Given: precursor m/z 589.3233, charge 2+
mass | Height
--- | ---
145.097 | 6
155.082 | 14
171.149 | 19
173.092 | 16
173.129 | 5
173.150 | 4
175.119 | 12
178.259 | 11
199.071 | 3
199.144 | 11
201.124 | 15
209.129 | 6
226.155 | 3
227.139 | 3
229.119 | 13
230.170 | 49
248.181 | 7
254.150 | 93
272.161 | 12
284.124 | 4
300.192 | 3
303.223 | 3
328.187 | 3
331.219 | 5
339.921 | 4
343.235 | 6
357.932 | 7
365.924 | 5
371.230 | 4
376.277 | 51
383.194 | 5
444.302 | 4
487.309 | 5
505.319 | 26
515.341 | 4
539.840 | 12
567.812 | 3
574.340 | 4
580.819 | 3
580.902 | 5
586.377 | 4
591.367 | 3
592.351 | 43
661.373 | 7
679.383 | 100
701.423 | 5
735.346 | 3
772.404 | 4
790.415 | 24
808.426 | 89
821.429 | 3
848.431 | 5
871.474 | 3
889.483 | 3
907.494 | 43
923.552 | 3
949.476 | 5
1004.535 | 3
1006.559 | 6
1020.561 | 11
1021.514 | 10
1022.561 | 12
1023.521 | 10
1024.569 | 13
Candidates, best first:
1. (tmt)-TLAANSSER (confidence 90%)
Mods: a TMT 6/10/11-plex tag on the N-terminus | Formula: C45[13C]4H85N14[15N]O18 | Mass error: +1.6 ppm | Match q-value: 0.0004 | Precursor neutral mass: 1176.632 Da | Order not shown by the fragments: N5-E8
Marked peaks:
175.119,y1
230.170,tag ion
303.223,a1
331.219,b1
444.302,b2
515.341,b3
586.377,b4

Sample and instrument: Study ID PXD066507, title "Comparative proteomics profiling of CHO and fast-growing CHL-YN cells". The sample comes from Cricetulus griseus. Conditions of this sample: tmt channels: CHO-K1-IgG cells, CHL-YN-IgG cells, lung tissue (triplicates); fraction: 24. Enzymatic digestion was performed using trypsin. How were the spectra acquired? On Orbitrap Fusion Lumos, using HCD.